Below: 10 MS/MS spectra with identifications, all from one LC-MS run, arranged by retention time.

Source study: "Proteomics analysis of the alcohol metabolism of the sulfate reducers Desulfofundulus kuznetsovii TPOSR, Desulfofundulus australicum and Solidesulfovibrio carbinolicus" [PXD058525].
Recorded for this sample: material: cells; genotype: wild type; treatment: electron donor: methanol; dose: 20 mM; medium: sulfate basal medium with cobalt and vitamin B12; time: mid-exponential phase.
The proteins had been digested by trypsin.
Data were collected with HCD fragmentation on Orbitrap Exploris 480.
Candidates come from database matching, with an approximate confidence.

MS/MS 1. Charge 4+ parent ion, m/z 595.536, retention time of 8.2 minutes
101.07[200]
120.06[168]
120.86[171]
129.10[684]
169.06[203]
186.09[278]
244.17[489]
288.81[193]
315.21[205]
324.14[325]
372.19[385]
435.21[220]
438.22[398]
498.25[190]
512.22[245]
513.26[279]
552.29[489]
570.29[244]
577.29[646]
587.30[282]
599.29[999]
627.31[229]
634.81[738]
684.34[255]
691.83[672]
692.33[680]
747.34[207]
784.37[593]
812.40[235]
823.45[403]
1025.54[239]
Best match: GGKEPTGGQGQNAGDMAGGKHEAPK
Confidence: almost certain, 99%
Next best: none close
PTMs: none | Calculated mass: 2378.1033 Da | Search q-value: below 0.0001 | Protein: Chemotaxis protein MotB (C3Y92_02815, A0A4P6HI85) | Order not fixed by the main ion series: G1-E4, P5-T6, G14-D15, M16-A17, G18-E22, P24-K25
Labelled peaks: {"599.29": "y12++", "634.81": "y13++", "129.10": "y1-H2O", "692.33": "y14++ 13C", "691.83": "y14++", "784.37": "y16++", "244.17": "y2", "552.29": "b6-H2O", "823.45": "y8", "372.19": "b4", "513.26": "y10++", "186.09": "internal GQ", "684.34": "b8", "570.29": "b6", "1025.54": "y10", "812.40": "b9", "627.31": "b7", "435.21": "b10++", "747.34": "y15-NH3++", "315.21": "y3", "101.07": "immonium Q"}

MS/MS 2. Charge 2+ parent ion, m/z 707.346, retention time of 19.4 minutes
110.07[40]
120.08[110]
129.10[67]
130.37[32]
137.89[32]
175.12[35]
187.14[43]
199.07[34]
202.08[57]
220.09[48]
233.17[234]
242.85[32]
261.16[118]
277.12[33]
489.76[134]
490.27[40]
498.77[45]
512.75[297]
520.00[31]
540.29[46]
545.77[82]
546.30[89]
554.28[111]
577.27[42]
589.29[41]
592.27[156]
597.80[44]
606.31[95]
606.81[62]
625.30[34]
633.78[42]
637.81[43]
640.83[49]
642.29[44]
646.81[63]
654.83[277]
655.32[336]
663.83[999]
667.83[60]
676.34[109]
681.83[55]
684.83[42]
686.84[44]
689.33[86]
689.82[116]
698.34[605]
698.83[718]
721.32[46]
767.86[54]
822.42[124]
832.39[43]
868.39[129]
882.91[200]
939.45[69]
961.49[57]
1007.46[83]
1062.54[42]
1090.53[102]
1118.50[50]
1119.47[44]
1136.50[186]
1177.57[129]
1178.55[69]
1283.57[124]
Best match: IFERFERESNS
Confidence: almost certain, 99%
Next best: none close
PTMs: none | Calculated mass: 1412.6684 Da | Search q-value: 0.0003 | Protein: Heterodisulfide reductase subunit C (C3Y92_00555, A0A4P6HL63) | Order not fixed by the main ion series: I1-F2
Labelled peaks: {"698.83": "prec-NH3++", "698.34": "prec-H2O++", "512.75": "y8++", "654.83": "b10++", "233.17": "a2", "1136.50": "y9-NH3", "592.27": "y5", "489.76": "b7++", "1177.57": "b9-NH3", "868.39": "y7", "822.42": "b6", "1283.57": "y10-NH3", "261.16": "b2", "554.28": "b8++", "120.08": "immonium F", "676.34": "b5-NH3", "1090.53": "b8-NH3", "546.30": "b4", "1007.46": "y8-NH3", "545.77": "b8-NH3++", "202.08": "y2-H2O", "961.49": "b7-NH3", "220.09": "y2", "721.32": "y6", "597.80": "b9++", "642.29": "y10-NH3++", "577.27": "y9++", "589.29": "b9-NH3++", "277.12": "internal FE"}

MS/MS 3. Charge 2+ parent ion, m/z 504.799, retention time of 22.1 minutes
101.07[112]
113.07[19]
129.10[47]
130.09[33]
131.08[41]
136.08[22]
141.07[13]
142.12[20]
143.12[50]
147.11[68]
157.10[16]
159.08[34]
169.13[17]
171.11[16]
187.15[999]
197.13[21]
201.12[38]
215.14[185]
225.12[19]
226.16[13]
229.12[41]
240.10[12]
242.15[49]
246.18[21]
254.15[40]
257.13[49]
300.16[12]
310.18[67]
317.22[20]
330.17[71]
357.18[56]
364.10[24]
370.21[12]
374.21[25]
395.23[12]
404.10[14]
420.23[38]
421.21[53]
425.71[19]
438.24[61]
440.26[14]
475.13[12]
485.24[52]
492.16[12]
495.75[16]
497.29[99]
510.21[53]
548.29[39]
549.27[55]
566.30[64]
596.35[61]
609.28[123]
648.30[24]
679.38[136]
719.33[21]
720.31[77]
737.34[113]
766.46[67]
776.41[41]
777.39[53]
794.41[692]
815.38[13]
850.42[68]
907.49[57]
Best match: EIGLVGPPAR
Confidence: highly likely, 90%
Next best: none close
PTMs: none | Calculated mass: 1007.5764 Da | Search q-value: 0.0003 | Protein: Hydrogenase (C3Y92_16515, A0A4P6HTH3) | Order not fixed by the main ion series: E1-I2, P7-R10
Labelled peaks: {"215.14": "a2", "497.29": "y5", "766.46": "y8", "596.35": "y6", "225.12": "b2-H2O", "440.26": "y4", "395.23": "b4-H2O", "300.16": "b3"}
Further peaks fit a co-eluting peptide: TLDLQQYK (2+, m/z 504.77): y1 147.11, y2 310.18, b3 330.17, y3 438.24, y4 566.30, y5 679.38, y6 794.41, y7 907.49

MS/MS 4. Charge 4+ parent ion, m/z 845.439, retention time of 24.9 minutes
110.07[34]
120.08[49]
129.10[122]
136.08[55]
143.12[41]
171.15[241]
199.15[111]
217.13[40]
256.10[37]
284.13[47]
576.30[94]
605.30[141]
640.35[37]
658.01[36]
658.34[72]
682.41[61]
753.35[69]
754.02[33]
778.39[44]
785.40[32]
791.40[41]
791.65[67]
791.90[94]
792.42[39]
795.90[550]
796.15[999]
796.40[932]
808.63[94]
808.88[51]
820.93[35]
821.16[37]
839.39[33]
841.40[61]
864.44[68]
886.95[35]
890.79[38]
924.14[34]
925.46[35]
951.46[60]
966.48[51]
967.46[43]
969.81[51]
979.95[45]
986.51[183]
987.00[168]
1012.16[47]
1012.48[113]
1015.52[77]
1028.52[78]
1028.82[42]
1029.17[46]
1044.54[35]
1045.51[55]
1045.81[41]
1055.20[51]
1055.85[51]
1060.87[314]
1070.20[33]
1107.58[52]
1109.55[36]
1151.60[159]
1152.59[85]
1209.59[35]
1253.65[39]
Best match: VVPGEQTYYKGGKPFTAFEKPENEGLIHSR
Confidence: highly likely, 90%
Next best: none close
PTMs: none | Calculated mass: 3377.7044 Da | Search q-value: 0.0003 | Protein: succinate dehydrogenase (C3Y92_04765, A0A4P6HHJ3) | Order not fixed by the main ion series: G4-E5, Q6-K10, G11-K13, P14-F15, T16-E19, P21-E24, G25-R30
Labelled peaks: {"796.15": "y28++++ 13C", "796.40": "y28++++ 13C2", "795.90": "y28++++", "1060.87": "y28+++", "171.15": "a2", "986.51": "y17++", "1151.60": "y10", "199.15": "b2", "576.30": "y10++", "1028.52": "y27+++", "864.44": "y15++", "682.41": "y6", "136.08": "immonium Y", "1107.58": "y20++", "966.48": "y25+++", "120.08": "immonium F", "284.13": "internal PGE", "640.35": "y11++", "658.01": "y17+++", "110.07": "immonium H"}

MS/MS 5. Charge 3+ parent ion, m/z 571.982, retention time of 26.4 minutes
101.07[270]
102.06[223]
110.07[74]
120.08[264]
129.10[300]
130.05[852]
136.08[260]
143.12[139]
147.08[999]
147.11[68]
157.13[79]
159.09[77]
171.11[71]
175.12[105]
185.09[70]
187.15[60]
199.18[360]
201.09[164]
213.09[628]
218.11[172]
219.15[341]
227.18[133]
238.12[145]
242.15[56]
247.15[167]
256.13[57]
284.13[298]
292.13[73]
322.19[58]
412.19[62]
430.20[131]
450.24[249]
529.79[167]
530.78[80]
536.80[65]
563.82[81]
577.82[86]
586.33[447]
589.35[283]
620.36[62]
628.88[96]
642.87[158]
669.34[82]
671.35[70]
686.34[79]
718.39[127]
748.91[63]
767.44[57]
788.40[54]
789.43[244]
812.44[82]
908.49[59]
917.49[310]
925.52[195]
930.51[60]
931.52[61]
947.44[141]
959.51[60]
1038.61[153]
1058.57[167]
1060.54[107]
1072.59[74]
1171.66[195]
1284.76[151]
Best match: VFKKTYYQIIPDAQ
Confidence: almost certain, 99%
Next best: none close
PTMs: none | Calculated mass: 1712.9138 Da | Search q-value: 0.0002 | Protein: Adenylyl-sulfate reductase subunit alpha (aprA, A0A4P6HRV0) | Order not fixed by the main ion series: V1-F2, K3-Y7, P11-D12
Labelled peaks: {"147.08": "y1", "130.05": "y1-NH3", "213.09": "internal PD", "586.33": "b9++", "219.15": "a2", "284.13": "internal PDA", "101.07": "immonium Q", "120.08": "immonium F", "136.08": "immonium Y", "1171.66": "b9", "218.11": "y2", "529.79": "b8++", "247.15": "b2", "1058.57": "b8", "201.09": "y2-NH3", "642.87": "b10++", "430.20": "y4", "577.82": "b9-NH3++", "292.13": "internal YQ", "185.09": "internal PD-CO", "748.91": "b12++", "412.19": "y4-H2O", "931.52": "b7 13C", "930.51": "b7", "242.15": "internal QI"}
Further peaks fit a co-eluting peptide: LIQAEPAVFR (2+, m/z 572.33): y1 175.12, b2 227.18, y2 322.19, y5 589.35, y6 718.39, y7 789.43, y8 917.49

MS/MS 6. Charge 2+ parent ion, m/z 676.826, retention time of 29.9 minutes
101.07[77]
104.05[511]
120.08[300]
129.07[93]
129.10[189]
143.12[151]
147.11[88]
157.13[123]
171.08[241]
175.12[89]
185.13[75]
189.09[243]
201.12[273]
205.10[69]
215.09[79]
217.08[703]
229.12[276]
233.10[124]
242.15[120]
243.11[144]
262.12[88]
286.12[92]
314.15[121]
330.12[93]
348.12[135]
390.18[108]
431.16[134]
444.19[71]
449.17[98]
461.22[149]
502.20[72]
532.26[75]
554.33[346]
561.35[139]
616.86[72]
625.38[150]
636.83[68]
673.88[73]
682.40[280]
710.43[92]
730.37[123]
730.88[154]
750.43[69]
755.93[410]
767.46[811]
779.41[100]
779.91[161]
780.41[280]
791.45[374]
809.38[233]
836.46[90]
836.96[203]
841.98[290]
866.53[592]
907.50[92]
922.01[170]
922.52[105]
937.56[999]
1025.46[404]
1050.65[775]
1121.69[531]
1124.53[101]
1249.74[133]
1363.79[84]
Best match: DLVSEGYDDALR
Confidence: highly likely, 90%
Next best: none close
PTMs: none | Calculated mass: 1351.6256 Da | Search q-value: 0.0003 | Protein: DUF4910 domain-containing protein (C3Y92_20300, A0A4P6HR34) | Order not fixed by the main ion series: D1-L2, S4-E5, G6-L11
Labelled peaks: {"1025.46": "y9", "229.12": "b2", "201.12": "a2", "809.38": "y7", "1124.53": "y10", "175.12": "y1"}
Further peaks fit a co-eluting peptide: TDMTAFNQALAVGRPPNVK (3+, m/z 677.36): y1 147.11, b2 217.08, b3 348.12, b4 449.17, y5 554.33, y6 710.43, y7 767.46, y8 866.53, y9 937.56, y10 1050.65, y11 1121.69, y12 1249.74, y13 1363.79

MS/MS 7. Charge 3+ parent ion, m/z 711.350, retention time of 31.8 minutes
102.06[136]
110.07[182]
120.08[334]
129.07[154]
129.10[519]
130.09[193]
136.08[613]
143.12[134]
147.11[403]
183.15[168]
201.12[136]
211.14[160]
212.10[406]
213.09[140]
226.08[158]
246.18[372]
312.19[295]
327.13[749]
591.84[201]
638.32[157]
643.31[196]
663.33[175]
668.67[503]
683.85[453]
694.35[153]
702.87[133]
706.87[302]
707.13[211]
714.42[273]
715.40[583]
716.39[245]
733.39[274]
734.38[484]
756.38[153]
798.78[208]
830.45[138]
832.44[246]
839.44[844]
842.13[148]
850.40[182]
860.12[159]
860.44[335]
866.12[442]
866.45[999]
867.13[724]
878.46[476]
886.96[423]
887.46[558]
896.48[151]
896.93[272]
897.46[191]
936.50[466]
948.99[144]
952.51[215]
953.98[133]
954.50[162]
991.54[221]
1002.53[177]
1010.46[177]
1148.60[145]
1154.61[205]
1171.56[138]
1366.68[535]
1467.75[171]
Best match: GAPNDPITPDYLYPRWEK
Confidence: highly likely, 90%
Next best: none close
PTMs: none | Calculated mass: 2131.0375 Da | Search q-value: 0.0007 | Protein: Indole-3-pyruvate decarboxylase (C3Y92_12130, A0A4P6HMI1) | Order not fixed by the main ion series: G1-A2, N4-D5, P6-I7, P9-D10, P14-E17
Labelled peaks: {"839.44": "y13++", "327.13": "internal PND", "136.08": "immonium Y", "715.40": "y5", "1366.68": "y10", "129.10": "y1-H2O", "668.67": "y16+++", "734.38": "y11++", "878.46": "y6", "683.85": "y10++", "147.11": "y1", "860.44": "y6-H2O", "312.19": "internal PIT", "991.54": "y7", "1154.61": "y8", "130.09": "y1-NH3", "1467.75": "y11", "638.32": "internal PNDPIT", "129.07": "b2", "830.45": "y13-H2O++", "102.06": "immonium E", "953.98": "y15++"}

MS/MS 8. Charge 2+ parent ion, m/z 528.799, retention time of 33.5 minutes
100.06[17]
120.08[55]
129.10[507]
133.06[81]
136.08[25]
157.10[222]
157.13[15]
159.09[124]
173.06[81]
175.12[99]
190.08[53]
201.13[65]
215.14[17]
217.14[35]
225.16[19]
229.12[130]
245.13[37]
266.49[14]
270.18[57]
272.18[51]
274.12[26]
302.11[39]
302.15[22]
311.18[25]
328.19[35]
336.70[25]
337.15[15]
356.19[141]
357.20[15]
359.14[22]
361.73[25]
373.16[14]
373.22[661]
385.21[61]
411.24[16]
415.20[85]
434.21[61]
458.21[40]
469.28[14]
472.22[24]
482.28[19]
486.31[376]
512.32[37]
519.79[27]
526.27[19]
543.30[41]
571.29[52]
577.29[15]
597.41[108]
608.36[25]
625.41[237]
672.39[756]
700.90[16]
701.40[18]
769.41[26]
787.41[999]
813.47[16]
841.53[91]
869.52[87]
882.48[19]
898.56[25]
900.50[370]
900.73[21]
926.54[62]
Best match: GVIDWIPTR
Confidence: almost certain, 99%
Next best: none close
PTMs: none | Calculated mass: 1055.5764 Da | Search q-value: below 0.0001 | Protein: Glycosyltransferase family 1 protein (C3Y92_14530, A0A4P6HMC7) | Order not fixed by the main ion series: G1-V2, P7-T8
Labelled peaks: {"787.41": "y6", "672.39": "y5", "373.22": "y3", "129.10": "a2", "486.31": "y4", "900.50": "y7", "157.10": "b2", "356.19": "y3-NH3", "229.12": "internal ID", "159.09": "immonium W", "175.12": "y1", "415.20": "internal IDW", "201.13": "internal ID-CO", "385.21": "b4", "270.18": "b3", "571.29": "b5", "543.30": "a5", "302.11": "internal DW", "328.19": "y5-NH3++", "519.79": "prec-H2O++", "769.41": "y6-H2O", "274.12": "internal DW-CO", "336.70": "y5++", "882.48": "b8", "469.28": "y4-NH3"}

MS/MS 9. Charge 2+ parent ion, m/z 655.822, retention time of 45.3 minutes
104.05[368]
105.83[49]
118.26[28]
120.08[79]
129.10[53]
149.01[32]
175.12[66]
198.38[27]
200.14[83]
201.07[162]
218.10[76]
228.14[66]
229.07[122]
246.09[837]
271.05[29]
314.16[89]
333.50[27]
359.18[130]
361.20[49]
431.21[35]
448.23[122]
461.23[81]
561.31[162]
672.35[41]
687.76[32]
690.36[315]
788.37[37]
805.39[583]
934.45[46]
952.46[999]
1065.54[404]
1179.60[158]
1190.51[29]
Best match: MNIFDELSWR
Confidence: almost certain, 99%
Next best: none close
PTMs: none | Calculated mass: 1309.6125 Da | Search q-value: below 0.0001 | Protein: Tyrosine--tRNA ligase (tyrS, A0A4P6HU74) | Order not fixed by the main ion series: none
Labelled peaks: {"952.46": "y7", "246.09": "b2", "805.39": "y6", "1065.54": "y8", "104.05": "immonium M", "690.36": "y5", "561.31": "y4", "1179.60": "y9", "359.18": "b3", "448.23": "y3", "229.07": "b2-NH3", "200.14": "internal NI-CO", "120.08": "immonium F", "218.10": "a2", "228.14": "internal NI", "175.12": "y1", "361.20": "y2", "934.45": "y7-H2O", "672.35": "y5-H2O", "788.37": "y6-NH3", "431.21": "y3-NH3"}

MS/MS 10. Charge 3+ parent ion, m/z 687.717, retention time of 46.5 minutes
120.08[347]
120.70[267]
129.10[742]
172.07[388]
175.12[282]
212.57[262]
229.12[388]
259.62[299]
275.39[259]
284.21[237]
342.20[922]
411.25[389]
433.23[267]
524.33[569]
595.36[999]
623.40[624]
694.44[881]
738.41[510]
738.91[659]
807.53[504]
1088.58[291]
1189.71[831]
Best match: LDIMINGDPVDALAVIVHR
Confidence: almost certain, 99%
Next best: none close
PTMs: none | Calculated mass: 2060.1088 Da | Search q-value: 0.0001 | Protein: Elongation factor 4 (lepA, A0A4P6HY67) | Order not fixed by the main ion series: L1-D2, M4-I5, N6-D8, P9-A12, V17-H18
Labelled peaks: {"595.36": "y11++", "342.20": "b3", "694.44": "y6", "1189.71": "y11", "738.91": "y14++ 13C", "623.40": "y5", "524.33": "y4", "738.41": "y14++", "807.53": "y7", "411.25": "y3", "172.07": "internal NG", "229.12": "b2", "175.12": "y1"}